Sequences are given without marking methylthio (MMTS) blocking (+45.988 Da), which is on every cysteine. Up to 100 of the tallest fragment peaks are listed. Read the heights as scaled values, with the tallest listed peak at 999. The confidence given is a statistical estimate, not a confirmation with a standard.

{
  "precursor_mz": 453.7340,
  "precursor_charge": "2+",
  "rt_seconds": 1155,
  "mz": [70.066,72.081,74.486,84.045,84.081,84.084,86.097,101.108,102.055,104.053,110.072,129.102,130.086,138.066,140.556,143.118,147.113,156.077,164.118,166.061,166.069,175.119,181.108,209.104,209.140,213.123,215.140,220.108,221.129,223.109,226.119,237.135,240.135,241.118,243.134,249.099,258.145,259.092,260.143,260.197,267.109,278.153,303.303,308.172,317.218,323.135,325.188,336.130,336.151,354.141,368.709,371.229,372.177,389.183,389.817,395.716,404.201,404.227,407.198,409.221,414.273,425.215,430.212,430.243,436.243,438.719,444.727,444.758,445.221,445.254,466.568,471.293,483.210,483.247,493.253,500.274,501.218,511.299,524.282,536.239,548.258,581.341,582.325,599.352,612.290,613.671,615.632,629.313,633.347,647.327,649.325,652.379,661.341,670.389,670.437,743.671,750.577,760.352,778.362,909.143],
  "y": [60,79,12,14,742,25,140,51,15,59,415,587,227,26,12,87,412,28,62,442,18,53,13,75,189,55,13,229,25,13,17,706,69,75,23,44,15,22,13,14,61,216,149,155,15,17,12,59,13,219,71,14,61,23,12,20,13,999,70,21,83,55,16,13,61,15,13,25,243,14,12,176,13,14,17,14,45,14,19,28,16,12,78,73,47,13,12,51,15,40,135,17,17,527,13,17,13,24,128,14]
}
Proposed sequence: KEIEEMK
Reliability: 99%
Modifications: none
Chemical formula: C38H67N9O14S
Calculated mass: 905.4528 Da
Explained intensity: 37%
Observed mass: 905.453 Da
Order taken from the database: none
Peak assignments:
84.045	E-18 immonium
84.081	K-17 immonium
86.097	L/I immonium
101.108	a1
102.055	E immonium
104.053	M immonium
129.102	y1-18
130.086	y1-17
147.113	y1
240.135	b2-18
241.118	b2-17
258.145	b2
260.143	y2-18
278.153	y2
371.229	b3
372.177	int. EIE
389.183	y3-18
407.198	y3
444.727	precursor-18^2+
445.221	precursor-17^2+
483.247	b4-17
500.274	b4
501.218	int. EIEE
536.239	y4
612.290	b5-17
629.313	b5
649.325	y5
760.352	b6
778.362	y6
Apparently also in the isolation window: VHAQGPGLK [z=2] - b2 237.135, y2 260.197, b3 308.172, y3 317.218, y4 414.273, y5 471.293, b5 493.253, y6 599.352, b7 647.327, y7 670.389

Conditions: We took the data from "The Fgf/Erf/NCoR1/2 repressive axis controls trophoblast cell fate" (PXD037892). The sample was taken from Mus musculus. Sample conditions: strain: TSGFP trophoblast stem cell line; material: trophoblast stem cells; genotype: Tbl1x-3xFlag overexpression; treatment: PD0325901; dose: 3 µM; extract: anti-FLAG co-immunoprecipitation of nuclear extract, on-bead digest; method: Q Exactive HF. The digest was prepared with trypsin. Which fragmentation method? HCD.